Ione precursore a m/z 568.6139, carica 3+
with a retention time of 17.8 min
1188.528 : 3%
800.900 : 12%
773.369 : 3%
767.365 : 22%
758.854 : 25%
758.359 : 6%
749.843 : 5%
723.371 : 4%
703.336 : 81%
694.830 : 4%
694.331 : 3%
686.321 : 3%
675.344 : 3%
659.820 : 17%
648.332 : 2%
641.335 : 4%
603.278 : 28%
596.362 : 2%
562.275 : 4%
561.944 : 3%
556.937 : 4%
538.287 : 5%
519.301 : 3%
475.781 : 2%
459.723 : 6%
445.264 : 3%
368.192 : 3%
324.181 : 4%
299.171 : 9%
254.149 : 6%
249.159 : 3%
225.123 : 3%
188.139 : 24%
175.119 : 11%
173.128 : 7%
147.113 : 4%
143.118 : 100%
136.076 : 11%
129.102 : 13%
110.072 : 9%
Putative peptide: unassigned

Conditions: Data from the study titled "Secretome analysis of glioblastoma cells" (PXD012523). Sample origin: Homo sapiens. The sample: strain: LN308 glioblastoma cell line; material: conditioned medium (secretome); medium: serum-free DMEM; extract: ethanol-precipitated proteins, tryptic digest. The peptides come from proteins digested with trypsin. Fragmentation by HCD; spectra measured on Q Exactive.